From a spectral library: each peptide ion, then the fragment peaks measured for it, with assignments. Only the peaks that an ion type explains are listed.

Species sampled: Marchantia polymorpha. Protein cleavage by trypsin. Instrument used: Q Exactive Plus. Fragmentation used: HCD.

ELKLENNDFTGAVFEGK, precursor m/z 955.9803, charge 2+
120.0808	91 [imm F]
129.1022	999 [y(1)-H2O]
147.1126	83 [y(1)]
186.1233	74 [y(2)-H2O]
204.1340	448 [y(2)]
215.1388	114 [a(2)]
242.1856	55 [int LK]
243.1334	55 [b(2)]
315.1656	133 [y(3)-H2O]
333.1762	187 [y(3)]
353.2175	65 [b(3)-H2O]
371.2285	107 [b(3)]
466.3018	145 [b(4)-H2O]
480.2446	420 [y(4)]
484.3125	203 [b(4)]
579.3132	143 [y(5)]
595.3470	43 [b(5)-H2O]
613.3577	96 [b(5)]
707.3710	142 [y(7)]
808.4187	110 [y(8)]
834.9135	220 [y(15)(2+)]
938.4609	74 [b(8)-H2O]
946.9713	256 [precursor-H2O(2+)]
1070.5121	66 [y(10)]
1184.5569	75 [y(11)]
1298.6001	138 [y(12)]
1427.6421	150 [y(13)]
1431.7070	47 [b(13)]
1540.7262	132 [y(14)]
ID confidence: very high

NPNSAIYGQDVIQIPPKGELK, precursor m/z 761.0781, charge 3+
101.0711	73 [imm Q]
102.0552	68 [imm E]
129.1019	78 [y(1)-H2O]
147.1123	82 [y(1)]
187.0707	62 [int GE]
212.1024	146 [b(2)]
242.1491	90 [int IQ]
260.1961	83 [y(2)]
301.1130	73 [int GQD]
384.7333	131 [y(7)(2+)]
396.1497	66 [b(4)-NH3]
464.1767	102 [int YGQD]
466.2012	52 [b(5)-H2O]
467.1867	89 [b(5)-NH3]
484.2168	52 [b(5)]
509.2696	52 [int PPKGE]
580.2755	81 [b(6)-NH3]
597.2971	129 [b(6)]
622.3538	67 [int PPKGEL]
660.3812	242 [y(12)-NH3(2+)]
671.4064	74 [y(6)]
768.4592	999 [y(7)]
842.9647	159 [y(15)(2+)]
881.5425	148 [y(8)]
992.5740	93 [y(9)-NH3]
1009.6009	84 [y(9)]
1060.4639	108 [b(10)]
1122.6875	115 [y(10)]
ID confidence: very high

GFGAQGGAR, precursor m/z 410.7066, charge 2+
101.0712	97 [imm Q]
120.0808	537 [imm F]
129.0659	71 [int GA]
158.0923	30 [y(1)-NH3]
175.1186	99 [y(1)]
177.1019	953 [a(2)]
205.0968	254 [b(2)]
236.1189	39 [y(5)-NH3(2+)]
244.6323	34 [y(5)(2+)]
262.1179	253 [b(3)]
303.1767	47 [y(3)]
305.1598	51 [a(4)]
333.1557	40 [b(4)]
343.1723	30 [y(4)-NH3]
360.1979	380 [y(4)]
401.7002	35 [precursor-H2O(2+)]
471.2306	97 [y(5)-NH3]
488.2571	348 [y(5)]
559.2934	143 [y(6)]
599.2945	59 [y(7)-NH3]
616.3149	999 [y(7)]
ID confidence: very high

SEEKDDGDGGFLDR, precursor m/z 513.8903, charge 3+
120.0807	999 [imm F]
175.1186	447 [y(1)]
189.0864	554 [a(2)]
217.0812	317 [b(2)]
273.1195	58 [y(2)-NH3]
275.6522	137 [y(4)(2+)]
290.1449	319 [y(2)]
403.2288	749 [y(3)]
550.2963	293 [y(4)]
597.7717	85 [y(11)(2+)]
607.3186	202 [y(5)]
653.2853	82 [y(12)-H2O(2+)]
662.2928	53 [y(12)(2+)]
664.3385	304 [y(6)]
836.3864	73 [y(8)]
951.4161	49 [y(9)]
972.3536	56 [b(10)-H2O]
990.3549	54 [b(10)]
1066.4397	106 [y(10)]
ID confidence: very high